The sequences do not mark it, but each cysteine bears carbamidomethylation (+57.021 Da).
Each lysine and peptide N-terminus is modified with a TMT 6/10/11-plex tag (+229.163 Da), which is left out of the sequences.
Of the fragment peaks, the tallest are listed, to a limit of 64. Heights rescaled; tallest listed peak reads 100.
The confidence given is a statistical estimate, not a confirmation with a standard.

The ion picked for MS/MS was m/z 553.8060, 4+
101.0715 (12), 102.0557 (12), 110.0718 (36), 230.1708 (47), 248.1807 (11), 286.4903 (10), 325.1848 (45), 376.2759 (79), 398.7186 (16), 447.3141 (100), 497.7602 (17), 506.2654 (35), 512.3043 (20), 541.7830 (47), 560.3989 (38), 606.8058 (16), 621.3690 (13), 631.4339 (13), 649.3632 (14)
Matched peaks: y1 +K at 376.2759, y2 +A at 447.3141, y3 +L at 560.3989, y4 +A at 631.4339, b4 at 512.3043, b5 +H at 649.3632, b5 2+ at 325.1848, b6 2+ +F at 398.7186, b8 2+ +TN at 506.2654, b9 2+ +A at 541.7830, a5 at 621.3690, imm Q at 101.0715, imm E at 102.0557, imm H at 110.0718, tag ion at 230.1708
Sequence: APGGHFTNAEIEQALAK (prob. 99%)
Elemental formula: C93[13C]8H160N24[15N]2O29
Share of listed intensity explained: 91%
Cleavages seen: 9 of 16
Protein match: Alanine--glyoxylate aminotransferase (agxtb, Q6PHK4)
Location: 159-175
Observed mass: 2211.195 Da

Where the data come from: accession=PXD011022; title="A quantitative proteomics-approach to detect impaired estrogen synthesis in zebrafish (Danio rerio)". Species of origin: Danio rerio. Zebrafish were exposed for 21 days to the aromatase inhibitor fadrozole at 0, 0.1, 1 and 10 µg/L in a fish short-term reproduction assay to link aromatase inhibition with reproductive effects. Liver and gonad proteomes of each sex were quantified by TMT-6plex, with the dose groups and replicates pooled into one multiplexed run per tissue. The sample: material: liver; time: 21 days exposure. Digestion protease: trypsin. MS used: Q Exactive.